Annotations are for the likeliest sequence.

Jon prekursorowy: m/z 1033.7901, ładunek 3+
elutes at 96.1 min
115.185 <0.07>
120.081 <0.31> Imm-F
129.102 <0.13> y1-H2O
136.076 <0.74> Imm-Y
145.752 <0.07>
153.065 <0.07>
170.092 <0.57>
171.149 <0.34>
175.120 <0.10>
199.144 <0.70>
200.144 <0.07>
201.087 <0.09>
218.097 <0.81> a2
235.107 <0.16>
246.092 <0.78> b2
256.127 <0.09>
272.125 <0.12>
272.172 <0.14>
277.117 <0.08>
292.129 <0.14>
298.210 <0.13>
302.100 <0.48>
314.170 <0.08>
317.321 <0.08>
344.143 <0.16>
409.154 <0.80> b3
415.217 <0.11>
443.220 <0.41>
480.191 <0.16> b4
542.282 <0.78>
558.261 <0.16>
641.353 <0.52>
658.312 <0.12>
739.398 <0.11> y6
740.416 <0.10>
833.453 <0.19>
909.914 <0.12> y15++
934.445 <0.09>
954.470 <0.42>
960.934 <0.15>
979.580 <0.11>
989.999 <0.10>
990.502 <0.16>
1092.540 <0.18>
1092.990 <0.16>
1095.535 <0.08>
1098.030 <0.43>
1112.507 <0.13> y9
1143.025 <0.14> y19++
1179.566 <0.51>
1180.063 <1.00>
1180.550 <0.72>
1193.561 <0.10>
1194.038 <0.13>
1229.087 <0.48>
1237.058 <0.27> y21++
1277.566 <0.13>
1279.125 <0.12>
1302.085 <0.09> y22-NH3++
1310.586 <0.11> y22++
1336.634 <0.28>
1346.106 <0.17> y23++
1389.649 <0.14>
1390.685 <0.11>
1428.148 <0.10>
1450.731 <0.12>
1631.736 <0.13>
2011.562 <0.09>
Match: NMYAFSTTTYTGFQC[Carbamidomethyl]TIDEETSEKFK
Chance of being right: 90%
Mods: carbamidomethylation on C15; Precursor error: -1.3 ppm; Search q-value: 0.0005; Precursor neutral mass: 3098.348 Da; Order taken from the database: N1-M2, S6-T7, T8-T11, G12-I17, D18-E20, T21-K26

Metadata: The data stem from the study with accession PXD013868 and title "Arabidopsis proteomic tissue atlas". Biological source: Arabidopsis thaliana. The sample: strain: Columbia-0; genotype: wild type. Protein cleavage by trypsin. The peptide ions were fragmented by HCD; the mass spectrometer was Q Exactive HF.